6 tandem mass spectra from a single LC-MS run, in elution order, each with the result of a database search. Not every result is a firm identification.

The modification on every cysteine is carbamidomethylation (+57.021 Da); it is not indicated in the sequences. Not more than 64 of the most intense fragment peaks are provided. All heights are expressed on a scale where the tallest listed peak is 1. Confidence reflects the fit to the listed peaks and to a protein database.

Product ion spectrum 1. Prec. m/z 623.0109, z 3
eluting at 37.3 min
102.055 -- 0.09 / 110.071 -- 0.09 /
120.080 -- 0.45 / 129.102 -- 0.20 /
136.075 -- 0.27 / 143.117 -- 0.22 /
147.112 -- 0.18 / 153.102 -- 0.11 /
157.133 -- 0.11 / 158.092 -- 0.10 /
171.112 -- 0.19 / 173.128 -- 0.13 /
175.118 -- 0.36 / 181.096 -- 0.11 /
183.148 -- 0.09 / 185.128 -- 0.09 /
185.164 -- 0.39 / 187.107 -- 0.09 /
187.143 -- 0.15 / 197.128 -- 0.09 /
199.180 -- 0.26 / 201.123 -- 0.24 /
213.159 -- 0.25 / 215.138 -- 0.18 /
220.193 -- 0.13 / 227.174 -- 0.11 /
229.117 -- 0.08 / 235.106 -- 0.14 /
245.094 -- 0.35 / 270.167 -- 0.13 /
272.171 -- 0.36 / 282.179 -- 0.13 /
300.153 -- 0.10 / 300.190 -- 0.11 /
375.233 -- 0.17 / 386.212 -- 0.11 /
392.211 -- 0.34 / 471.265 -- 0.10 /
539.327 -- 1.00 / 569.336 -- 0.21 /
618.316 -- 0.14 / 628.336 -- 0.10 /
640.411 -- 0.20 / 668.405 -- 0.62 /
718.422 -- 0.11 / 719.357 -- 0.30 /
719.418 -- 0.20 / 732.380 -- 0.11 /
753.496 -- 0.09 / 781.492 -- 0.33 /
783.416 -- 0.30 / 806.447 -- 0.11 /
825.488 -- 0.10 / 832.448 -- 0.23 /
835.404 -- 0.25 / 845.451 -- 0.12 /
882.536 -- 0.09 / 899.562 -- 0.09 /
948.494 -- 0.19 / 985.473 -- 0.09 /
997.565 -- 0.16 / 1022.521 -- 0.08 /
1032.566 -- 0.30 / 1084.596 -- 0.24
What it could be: no confident match

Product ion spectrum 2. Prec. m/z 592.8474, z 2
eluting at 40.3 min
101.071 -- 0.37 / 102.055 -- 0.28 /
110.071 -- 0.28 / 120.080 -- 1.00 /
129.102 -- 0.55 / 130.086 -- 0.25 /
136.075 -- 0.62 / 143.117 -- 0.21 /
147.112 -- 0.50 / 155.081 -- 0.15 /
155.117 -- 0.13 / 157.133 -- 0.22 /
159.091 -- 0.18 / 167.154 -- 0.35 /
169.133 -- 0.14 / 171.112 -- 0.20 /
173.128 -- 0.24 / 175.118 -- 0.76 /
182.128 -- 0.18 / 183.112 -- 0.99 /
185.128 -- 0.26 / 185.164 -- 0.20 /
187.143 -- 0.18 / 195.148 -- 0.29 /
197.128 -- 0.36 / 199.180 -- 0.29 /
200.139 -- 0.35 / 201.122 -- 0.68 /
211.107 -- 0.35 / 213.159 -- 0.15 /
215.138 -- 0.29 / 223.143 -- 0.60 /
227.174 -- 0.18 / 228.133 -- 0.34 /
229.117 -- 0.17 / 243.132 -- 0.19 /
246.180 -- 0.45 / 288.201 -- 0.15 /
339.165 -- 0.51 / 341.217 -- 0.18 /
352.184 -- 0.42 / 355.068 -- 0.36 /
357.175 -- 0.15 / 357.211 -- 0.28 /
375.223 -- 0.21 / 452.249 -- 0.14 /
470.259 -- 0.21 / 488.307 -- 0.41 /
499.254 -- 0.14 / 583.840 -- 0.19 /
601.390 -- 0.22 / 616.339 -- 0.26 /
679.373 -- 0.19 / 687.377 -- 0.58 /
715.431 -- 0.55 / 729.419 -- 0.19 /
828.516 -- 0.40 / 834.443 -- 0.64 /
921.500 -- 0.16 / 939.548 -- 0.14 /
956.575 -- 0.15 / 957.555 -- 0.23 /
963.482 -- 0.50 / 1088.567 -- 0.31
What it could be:
  Q[+0.9840]VQLNILEVK | 95%
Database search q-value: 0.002; Order not fixed by the main ion series: Q1-V2
Marked peaks: 101.071 [imm(Q)] | 102.055 [a_1] | 129.102 [y_1-H2O] | 130.086 [y_1-NH3] | 147.112 [y_1] | 201.122 [a_2] | 211.107 [b_2-H2O] | 229.117 [b_2] | 246.180 [y_2] | 339.165 [b_3-H2O] | 341.217 [int. VQL] | 357.175 [b_3] | 357.211 [y_3-H2O] | 375.223 [y_3] | 452.249 [b_4-H2O] | 470.259 [b_4] | 488.307 [y_4] | 583.840 [precursor-H2O++] | 601.390 [y_5] | 679.373 [b_6-H2O] | 715.431 [y_6] | 828.516 [y_7] | 921.500 [b_8-H2O] | 939.548 [y_8-NH3] | 956.575 [y_8]

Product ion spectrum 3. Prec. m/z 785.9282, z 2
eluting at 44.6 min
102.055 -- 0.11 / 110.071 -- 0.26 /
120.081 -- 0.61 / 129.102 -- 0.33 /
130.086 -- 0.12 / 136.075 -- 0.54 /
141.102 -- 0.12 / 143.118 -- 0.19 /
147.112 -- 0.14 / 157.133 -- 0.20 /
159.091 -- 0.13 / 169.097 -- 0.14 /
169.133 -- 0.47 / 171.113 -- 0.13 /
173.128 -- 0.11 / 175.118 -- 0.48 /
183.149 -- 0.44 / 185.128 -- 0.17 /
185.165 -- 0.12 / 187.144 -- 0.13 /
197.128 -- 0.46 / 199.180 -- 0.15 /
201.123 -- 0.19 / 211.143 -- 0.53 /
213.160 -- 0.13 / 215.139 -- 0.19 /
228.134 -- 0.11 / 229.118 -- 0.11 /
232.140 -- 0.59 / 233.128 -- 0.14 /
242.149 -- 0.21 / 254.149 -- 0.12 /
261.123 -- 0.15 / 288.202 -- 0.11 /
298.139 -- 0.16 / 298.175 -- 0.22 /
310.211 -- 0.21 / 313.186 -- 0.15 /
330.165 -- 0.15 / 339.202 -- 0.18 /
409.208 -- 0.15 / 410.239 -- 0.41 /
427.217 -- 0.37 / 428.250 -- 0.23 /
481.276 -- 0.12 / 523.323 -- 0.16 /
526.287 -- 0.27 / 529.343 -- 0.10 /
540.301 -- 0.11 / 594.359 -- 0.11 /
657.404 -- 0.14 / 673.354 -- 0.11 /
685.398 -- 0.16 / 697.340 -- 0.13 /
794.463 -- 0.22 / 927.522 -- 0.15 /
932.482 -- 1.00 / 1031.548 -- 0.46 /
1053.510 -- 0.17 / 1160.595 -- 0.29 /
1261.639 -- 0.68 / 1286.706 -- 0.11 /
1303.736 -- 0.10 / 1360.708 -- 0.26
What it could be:
  IPVTEVFPVVED[+14.0157]GR | 60%
  IPVTEVFPVVE[+14.0157]DGR | 25%
The peaks do not settle the modification site.
Marked peaks for the leading candidate: 102.055 [imm(E)] | 120.081 [imm(F)] | 175.118 [y_1] | 183.149 [a_2] | 211.143 [b_2] | 232.140 [y_2] | 298.175 [int. PVT] | 310.211 [b_3] | 330.165 [int. VTE] | 427.217 [int. PVTE] | 526.287 [int. PVTEV] | 540.301 [b_5] | 673.354 [int. PVTEVF] | 932.482 [y_8] | 1031.548 [y_9] | 1160.595 [y_10] | 1261.639 [y_11] | 1360.708 [y_12]

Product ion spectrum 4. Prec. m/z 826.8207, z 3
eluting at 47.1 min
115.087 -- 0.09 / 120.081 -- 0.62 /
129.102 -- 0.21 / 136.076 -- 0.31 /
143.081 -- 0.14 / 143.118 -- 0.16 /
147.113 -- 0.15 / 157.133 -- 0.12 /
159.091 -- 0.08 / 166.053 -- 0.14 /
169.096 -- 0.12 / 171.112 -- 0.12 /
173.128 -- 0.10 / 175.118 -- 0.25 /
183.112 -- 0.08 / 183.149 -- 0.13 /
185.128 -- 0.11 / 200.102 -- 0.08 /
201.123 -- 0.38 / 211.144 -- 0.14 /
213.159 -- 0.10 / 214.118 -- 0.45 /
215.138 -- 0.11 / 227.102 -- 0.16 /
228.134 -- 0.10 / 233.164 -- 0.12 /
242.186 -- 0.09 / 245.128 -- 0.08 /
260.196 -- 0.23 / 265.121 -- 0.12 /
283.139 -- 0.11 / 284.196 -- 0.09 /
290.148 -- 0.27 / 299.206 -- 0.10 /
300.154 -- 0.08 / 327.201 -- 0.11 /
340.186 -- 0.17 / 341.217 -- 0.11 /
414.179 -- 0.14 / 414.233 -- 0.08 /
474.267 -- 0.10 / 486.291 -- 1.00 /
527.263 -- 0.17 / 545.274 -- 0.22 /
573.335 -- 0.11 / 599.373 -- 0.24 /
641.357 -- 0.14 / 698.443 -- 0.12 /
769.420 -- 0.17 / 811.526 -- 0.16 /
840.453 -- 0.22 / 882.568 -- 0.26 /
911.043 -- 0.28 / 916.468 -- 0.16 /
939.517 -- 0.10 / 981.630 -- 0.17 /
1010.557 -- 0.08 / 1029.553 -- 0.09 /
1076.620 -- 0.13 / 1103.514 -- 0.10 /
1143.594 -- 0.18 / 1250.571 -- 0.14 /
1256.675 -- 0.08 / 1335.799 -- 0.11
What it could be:
  AAALSMIPTK[+14.0157]TGAAQAVALVIPELK | 75%
Marked peaks: 115.087 [a_2] | 129.102 [y_1-H2O] | 143.081 [b_2] | 147.113 [y_1] | 200.102 [int. GAA] | 214.118 [b_3] | 242.186 [y_2-H2O] | 260.196 [y_2] | 284.196 [int. VAL] | 299.206 [a_4] | 327.201 [b_4] | 340.186 [int. IPE] | 341.217 [int. PTK[+14.0157]] | 414.233 [b_5] | 486.291 [y_4] | 527.263 [b_6-H2O] | 545.274 [b_6] | 599.373 [y_5] | 698.443 [y_6] | 811.526 [y_7] | 882.568 [y_8] | 911.043 [y_18++] | 981.630 [y_9] | 1076.620 [y_21++]

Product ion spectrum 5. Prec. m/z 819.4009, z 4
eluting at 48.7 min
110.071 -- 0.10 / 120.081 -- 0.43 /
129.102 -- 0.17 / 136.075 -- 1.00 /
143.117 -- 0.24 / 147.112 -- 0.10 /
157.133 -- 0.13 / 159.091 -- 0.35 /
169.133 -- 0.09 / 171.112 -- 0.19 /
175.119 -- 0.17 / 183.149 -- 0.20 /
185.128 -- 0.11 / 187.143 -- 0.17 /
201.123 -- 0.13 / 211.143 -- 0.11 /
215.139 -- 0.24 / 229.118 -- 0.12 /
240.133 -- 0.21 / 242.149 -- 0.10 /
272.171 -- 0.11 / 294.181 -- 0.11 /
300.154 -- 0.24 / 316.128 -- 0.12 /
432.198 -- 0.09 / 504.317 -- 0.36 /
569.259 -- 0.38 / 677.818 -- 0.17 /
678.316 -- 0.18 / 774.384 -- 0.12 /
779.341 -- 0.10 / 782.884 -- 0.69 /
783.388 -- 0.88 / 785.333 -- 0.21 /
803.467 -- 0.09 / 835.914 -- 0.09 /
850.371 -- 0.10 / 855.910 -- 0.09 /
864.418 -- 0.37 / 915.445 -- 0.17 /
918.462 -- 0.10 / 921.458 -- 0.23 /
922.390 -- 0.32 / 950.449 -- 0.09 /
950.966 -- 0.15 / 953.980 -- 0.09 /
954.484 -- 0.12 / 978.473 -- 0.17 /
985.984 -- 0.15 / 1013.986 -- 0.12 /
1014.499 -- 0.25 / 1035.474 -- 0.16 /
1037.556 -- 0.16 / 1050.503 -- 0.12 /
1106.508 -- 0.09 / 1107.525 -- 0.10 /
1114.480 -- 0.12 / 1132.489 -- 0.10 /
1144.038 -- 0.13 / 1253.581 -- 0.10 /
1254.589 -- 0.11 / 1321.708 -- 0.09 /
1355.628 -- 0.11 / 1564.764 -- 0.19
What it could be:
  GSLAM[+15.9949]SAYAYTIADLYPITFALHTDHCPR as its M+3 isotope | 99%
Order not fixed by the main ion series: G1-T11, D14-L15, P17-I18, T24-D25
Marked peaks: 110.071 [imm(H)] | 120.081 [imm(F)] | 136.075 [imm(Y)] | 157.133 [int. LA-CO] | 175.119 [y_1] | 183.149 [int. PI-CO] | 185.128 [int. LA] | 187.143 [int. TI-CO] | 201.123 [int. SL] | 211.143 [int. PI] | 215.139 [int. TI] | 229.118 [int. DL] | 240.133 [b_3-H2O] | 272.171 [y_2] | 300.154 [int. IAD] | 432.198 [y_3] | 569.259 [y_4] | 677.818 [y_11++] | 678.316 [y_11++ M+1] | 779.341 [b_8-H2O] | 782.884 [y_13++] | 783.388 [y_13++ M+1] | 785.333 [y_6] | 850.371 [b_9-H2O] | 855.910 [y_14-NH3++] | 864.418 [y_14++] | 922.390 [y_7] | 978.473 [y_16++] | 1013.986 [y_17++] | 1035.474 [y_8] | 1106.508 [y_9] | 1114.480 [b_11-H2O] | 1132.489 [b_11] | 1253.581 [y_10] | 1254.589 [y_10 M+1] | 1564.764 [y_13]

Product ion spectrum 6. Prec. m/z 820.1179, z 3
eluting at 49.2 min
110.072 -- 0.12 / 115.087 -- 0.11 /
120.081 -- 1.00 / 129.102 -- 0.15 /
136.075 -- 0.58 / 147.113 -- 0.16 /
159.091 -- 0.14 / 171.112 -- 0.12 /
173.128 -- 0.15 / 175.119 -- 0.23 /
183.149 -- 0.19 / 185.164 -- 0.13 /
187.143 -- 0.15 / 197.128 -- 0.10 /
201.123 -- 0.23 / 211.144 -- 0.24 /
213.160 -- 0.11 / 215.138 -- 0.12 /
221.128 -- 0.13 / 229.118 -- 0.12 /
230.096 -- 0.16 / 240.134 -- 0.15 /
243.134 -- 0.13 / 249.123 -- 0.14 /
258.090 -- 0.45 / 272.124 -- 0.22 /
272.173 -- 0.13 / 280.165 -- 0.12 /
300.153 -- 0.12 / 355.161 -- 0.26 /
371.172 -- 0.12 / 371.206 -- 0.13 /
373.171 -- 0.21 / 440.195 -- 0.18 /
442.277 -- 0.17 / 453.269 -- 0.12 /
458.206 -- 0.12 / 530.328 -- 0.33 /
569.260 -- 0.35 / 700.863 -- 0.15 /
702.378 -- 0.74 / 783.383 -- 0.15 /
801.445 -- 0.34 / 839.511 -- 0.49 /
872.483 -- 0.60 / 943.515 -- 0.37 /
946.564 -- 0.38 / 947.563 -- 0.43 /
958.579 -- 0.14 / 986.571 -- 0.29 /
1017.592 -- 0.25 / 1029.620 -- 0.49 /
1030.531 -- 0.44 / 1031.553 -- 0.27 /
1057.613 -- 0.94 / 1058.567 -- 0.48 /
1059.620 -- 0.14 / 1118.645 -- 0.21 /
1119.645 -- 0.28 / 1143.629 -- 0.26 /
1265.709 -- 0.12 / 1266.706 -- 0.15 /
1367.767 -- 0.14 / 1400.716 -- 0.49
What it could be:
  RVALLTAGGFAPCLSAAVGDLIER as its M+1 isotope | 90%
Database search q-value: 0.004; Order not fixed by the main ion series: R1-G9, P12-C13, L14-S15, G19-D20, L21-E23
Marked peaks: 120.081 [b_2-NH3++] | 175.119 [y_1] | 272.124 [int. VGD] | 371.172 [int. PCL] | 458.206 [int. PCLS] | 530.328 [y_4] | 700.863 [y_13++] | 702.378 [y_6] | 801.445 [y_7] | 839.511 [b_9] | 872.483 [y_8] | 943.515 [y_9] | 958.579 [a_10] | 986.571 [b_10] | 1029.620 [a_11] | 1057.613 [b_11] | 1143.629 [y_11] | 1400.716 [y_13]

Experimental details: Experimental condition: organism: Homo sapiens; material: ancient dental calculus; protein fraction: insoluble (GuHCl). Digestion was done with trypsin.